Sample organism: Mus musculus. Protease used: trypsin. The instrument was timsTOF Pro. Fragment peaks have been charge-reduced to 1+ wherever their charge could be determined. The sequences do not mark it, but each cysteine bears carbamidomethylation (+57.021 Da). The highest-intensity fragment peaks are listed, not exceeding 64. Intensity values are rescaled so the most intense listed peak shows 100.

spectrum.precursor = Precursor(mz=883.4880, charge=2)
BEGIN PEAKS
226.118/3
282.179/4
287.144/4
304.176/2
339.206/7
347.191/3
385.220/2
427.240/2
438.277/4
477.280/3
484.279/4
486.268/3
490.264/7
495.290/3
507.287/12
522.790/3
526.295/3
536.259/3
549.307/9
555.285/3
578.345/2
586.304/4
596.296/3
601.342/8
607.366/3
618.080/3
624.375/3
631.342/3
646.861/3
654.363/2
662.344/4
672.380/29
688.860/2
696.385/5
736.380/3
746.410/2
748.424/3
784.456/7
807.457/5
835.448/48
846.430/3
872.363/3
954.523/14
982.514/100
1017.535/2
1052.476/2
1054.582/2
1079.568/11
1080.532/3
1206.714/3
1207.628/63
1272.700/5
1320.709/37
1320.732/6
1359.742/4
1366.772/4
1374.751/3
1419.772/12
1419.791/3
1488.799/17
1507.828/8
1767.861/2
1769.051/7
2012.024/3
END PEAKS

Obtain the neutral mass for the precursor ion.
Result 1764.961 Da; calc: (m/z − 1.00728) × 2.

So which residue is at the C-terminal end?
A (alanine).

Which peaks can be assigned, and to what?
- y4+, 347.191
- y8+, 784.456
- b2+ +FR, 304.176
- b5+ +PSI, 601.342
- b6+ +A, 672.380
- b7+ +Y, 835.448
- b8+ +F, 982.514
- b9+ +P, 1079.568
- b10+ +Q, 1207.628
- b11+ +I, 1320.709
- b12+ +V, 1419.772
- b6-H2O+, 654.363
- b13-H2O+, 1488.799
- a8+, 954.523
- int(PQ), 226.118
- int(FPQI), 486.268
- int(PQIVSV), 624.375

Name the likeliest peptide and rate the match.
FRPSIAYFPQIVSVAA
Est. probability: 99%

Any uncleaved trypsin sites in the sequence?
None present.